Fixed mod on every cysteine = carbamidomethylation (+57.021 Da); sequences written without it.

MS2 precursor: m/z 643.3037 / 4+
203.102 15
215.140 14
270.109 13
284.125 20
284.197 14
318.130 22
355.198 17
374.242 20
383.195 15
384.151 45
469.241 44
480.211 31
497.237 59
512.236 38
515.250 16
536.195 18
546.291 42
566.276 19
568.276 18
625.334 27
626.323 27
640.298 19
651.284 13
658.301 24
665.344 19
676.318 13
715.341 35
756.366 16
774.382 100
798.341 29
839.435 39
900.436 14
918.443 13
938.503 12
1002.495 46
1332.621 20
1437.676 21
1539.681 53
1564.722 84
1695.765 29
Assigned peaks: 374.242 y3 +NIK, 546.291 y5 +GD, 774.382 y7 +MP, 1539.681 y14, 203.102 b2 +TT, 318.130 b3 +D, 676.318 b7, 918.443 b9 +IE, 1437.676 b14, 625.334 y6-H2O, 626.323 y6-NH3, 756.366 y7-H2O, 658.301 b7-H2O, 900.436 b9-H2O, 270.109 int(PGD), 384.151 int(PGDN), 497.237 int(PGDNI), 536.195 int(PE(al)GVE)
Candidates: {"TTDVTGTIELPEGVEMVMPGDNIK + an aluminium ion in place of three protons (+23.958 Da) (site open)": "40%"}

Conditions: The sample was obtained from Enterobacter cloacae. Recorded for this sample: strain: ATCC 23355; material: cell lysate; extract: streptavidin enrichment of click-labelled proteins. The peptides come from proteins digested with trypsin. Recorded on Q Exactive Plus. Note that fragments of known charge are reported as if singly charged.